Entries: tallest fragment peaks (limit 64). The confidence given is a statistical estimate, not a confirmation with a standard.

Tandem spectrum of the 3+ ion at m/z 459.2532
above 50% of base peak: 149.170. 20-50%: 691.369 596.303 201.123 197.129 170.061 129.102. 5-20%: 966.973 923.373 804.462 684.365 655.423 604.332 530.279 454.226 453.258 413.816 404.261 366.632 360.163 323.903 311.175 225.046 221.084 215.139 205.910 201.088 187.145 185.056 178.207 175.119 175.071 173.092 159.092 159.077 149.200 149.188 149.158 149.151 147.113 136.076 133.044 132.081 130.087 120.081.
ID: ELDLTISAETRK (99%)
Elemental formula: C58H102N16O22
Precursor mass error: +1.7 ppm
Explained intensity: 22%
Protein match: Complement C5 (C5, F7GHV1)
Residues: 1538-1549
Precursor neutral mass: 1374.738 Da
Residues whose order the peaks leave open: E1-L4, A8-E9, T10-R11
Explained peaks:
y1-18	129.102
y6	691.369
a2	215.139
y1	147.113
y8(2+)	453.258
y7	804.462
y3	404.261
y5	604.332
y1-17	130.087

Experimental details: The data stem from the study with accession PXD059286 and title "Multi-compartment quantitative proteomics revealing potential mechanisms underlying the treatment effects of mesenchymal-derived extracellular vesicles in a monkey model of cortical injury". Organism of origin: Macaca mulatta. Sample details: material: depleted plasma; health: cortical injury of primary motor cortex; time: 14 days after injury (before second infusion). Cleaved with trypsin. The instrument in this experiment was Orbitrap Fusion Lumos; ions were fragmented by HCD.